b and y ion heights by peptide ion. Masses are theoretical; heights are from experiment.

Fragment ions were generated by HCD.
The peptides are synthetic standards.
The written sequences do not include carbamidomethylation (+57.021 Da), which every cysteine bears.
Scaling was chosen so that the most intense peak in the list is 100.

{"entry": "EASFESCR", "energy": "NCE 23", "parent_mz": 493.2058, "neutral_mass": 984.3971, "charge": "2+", "mz": [175.119,201.087,276.116,288.119,335.150,349.650,393.166,422.182,428.685,435.187,551.224,564.230,698.293,785.325,856.362], "intensity": [5.9,21.2,0.3,7.0,13.0,24.7,34.3,99.3,3.5,1.3,100.0,1.6,30.4,54.3,3.1], "annotation": ["y1","b2","y4^2+","b3","y2","y5^2+","y6^2+","y3","y7^2+","b4","y4","b5","y5","y6","y7"]}

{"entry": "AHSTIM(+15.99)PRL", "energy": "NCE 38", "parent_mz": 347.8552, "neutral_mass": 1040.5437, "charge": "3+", "mz": [132.102,193.132,209.103,288.203,296.135,385.256,397.183,510.267,532.291], "intensity": [5.9,2.2,100.0,11.3,18.6,93.7,13.7,3.7,9.3], "annotation": ["y1","y3^2+","b2","y2","b3","y3","b4","b5","y4"]}

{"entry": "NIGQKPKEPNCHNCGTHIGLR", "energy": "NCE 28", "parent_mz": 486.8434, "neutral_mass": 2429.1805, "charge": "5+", "mz": [175.119,228.134,229.658,298.187,345.224,377.222,388.861,442.205,458.309,480.219,512.570,514.259,582.788,595.367,598.283,630.633,662.804,673.332,719.825,735.025,768.351,832.873,913.467,945.447], "intensity": [8.5,15.3,4.6,15.5,30.6,2.8,4.2,5.2,26.7,15.6,36.5,11.3,52.8,6.6,6.7,100.0,6.7,30.9,5.9,5.2,23.8,7.6,3.4,5.6], "annotation": ["y1","b2","y4^2+","y5^2+","y3","y7^2+","y10^3+","y11^3+","y4","y12^3+","y13^3+","y9^2+","y10^2+","y5","y15^3+","y16^3+","y11^2+","y17^3+","y12^2+","y19^3+","y13^2+","y14^2+","y8","y16^2+"]}

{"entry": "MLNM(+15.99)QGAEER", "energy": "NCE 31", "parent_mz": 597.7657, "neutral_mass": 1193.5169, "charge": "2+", "mz": [175.119,245.132,304.162,359.175,418.682,433.204,475.703,504.241,506.210,532.245,561.263,634.269,689.321,691.290,762.327,836.357,891.370,950.400,1063.484], "intensity": [15.4,38.2,29.2,27.9,13.7,18.8,46.3,15.0,12.5,17.8,100.0,3.0,66.6,1.1,0.9,39.7,0.9,87.3,11.6], "annotation": ["y1","b2","y2","b3","y7^2+","y3","y8^2+","y4","b4","y9^2+","y5","b5","y6","b6","b7","y7","b8","y8","y9"]}

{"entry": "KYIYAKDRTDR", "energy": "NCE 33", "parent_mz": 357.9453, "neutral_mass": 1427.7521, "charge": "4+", "mz": [175.119,264.144,274.151,287.823,290.146,292.166,331.664,342.177,379.872,391.194,395.712,405.250,418.887,431.230,434.226,512.762,547.295,568.313,569.304,570.314,662.322,790.417,861.454], "intensity": [46.3,0.4,27.8,1.0,3.3,4.2,23.0,2.0,1.0,8.4,37.6,6.3,0.9,57.9,6.7,100.0,2.2,1.5,25.2,3.6,0.5,0.3,0.4], "annotation": ["y1","y6^3+","y4^2+","y7^3+","y2","b2","y5^2+","y8^3+","y9^3+","y3","y6^2+","b3","b10^3+","y7^2+","y10^3+","y8^2+","y4","b4","y9^2+","b9^2+","y5","y6","y7"]}